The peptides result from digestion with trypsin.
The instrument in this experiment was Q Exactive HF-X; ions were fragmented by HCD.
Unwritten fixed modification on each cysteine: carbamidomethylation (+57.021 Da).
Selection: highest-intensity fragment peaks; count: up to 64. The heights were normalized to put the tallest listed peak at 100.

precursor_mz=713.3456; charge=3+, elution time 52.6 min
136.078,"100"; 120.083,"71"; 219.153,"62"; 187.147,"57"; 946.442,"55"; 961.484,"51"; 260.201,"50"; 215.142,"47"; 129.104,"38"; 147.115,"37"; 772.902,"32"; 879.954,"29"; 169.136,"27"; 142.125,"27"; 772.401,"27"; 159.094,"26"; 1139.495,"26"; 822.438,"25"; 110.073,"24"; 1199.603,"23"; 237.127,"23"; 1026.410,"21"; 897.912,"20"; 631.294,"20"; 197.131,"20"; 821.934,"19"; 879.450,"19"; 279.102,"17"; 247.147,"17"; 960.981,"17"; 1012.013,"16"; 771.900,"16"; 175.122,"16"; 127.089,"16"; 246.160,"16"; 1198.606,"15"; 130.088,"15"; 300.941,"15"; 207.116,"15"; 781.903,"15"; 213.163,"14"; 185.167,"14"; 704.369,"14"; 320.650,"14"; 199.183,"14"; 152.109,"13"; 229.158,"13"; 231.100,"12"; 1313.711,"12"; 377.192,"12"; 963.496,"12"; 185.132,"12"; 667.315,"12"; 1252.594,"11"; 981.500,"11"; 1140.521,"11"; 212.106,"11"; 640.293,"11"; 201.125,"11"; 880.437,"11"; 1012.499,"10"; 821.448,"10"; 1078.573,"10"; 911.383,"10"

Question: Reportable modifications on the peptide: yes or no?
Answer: No reportable modification.

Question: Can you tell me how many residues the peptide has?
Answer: Number of residues: 18.

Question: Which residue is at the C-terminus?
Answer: Arginine (R).

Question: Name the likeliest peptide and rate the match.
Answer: VFPNGSFHLLDEDEYEAR
Estimated probability: 99%
Not ruled out: none close

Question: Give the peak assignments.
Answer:
175.122  y1
246.160  y2
667.315  y5
911.383  y7
1026.410  y8
1139.495  y9
1252.594  y10
897.912  y15++
946.442  y16++
631.294  y16+++
247.147  b2
981.500  b9-H2O
219.153  a2
640.293  PNGSFH internal
110.073  imm(H)
120.083  imm(F)
136.078  imm(Y)